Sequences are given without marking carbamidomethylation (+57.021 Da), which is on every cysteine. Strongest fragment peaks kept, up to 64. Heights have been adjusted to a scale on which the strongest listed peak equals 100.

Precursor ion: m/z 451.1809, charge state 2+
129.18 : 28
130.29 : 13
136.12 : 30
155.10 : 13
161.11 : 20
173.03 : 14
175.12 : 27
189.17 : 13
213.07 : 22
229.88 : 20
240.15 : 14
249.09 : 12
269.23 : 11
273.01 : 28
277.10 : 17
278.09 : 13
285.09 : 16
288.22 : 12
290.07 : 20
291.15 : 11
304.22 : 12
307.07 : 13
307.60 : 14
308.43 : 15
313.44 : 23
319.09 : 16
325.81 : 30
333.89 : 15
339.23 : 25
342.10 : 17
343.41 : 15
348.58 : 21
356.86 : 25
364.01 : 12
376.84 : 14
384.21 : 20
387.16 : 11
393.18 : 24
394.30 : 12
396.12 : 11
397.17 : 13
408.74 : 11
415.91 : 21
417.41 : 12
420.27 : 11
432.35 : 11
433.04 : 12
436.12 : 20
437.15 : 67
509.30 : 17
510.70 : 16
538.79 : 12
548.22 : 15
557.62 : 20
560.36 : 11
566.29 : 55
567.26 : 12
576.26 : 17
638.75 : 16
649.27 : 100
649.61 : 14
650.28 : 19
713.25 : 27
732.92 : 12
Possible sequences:
1) GMM(ox)EFDR 0.99
PTMs: oxidation on M3; Calculated monoisotopic mass: 900.3470 Da; Mass error: +0.3 ppm; Backbone bonds with an ion: 5 of 6; From protein: Large ribosomal subunit protein uL1 (rplA, Q119S7); Protein positions: 107-113; Order not shown by the fragments: G1-M2
Fragment annotation: 437.15 is y3; 566.29 is y4; 175.12 is y1; 713.25 is y5; 161.11 is a2; 290.07 is y2; 548.22 is y4-H2O; 189.17 is b2; 567.26 is y4 M+1

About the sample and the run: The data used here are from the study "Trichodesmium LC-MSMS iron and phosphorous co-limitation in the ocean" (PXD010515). Sampled organism(s): Trichodesmium erythraeum IMS101. Sample details: strain: IMS101. The proteins underwent trypsin digestion. The instrument used was Orbitrap Fusion. MS2 resolution: low (0.5 m/z tolerance).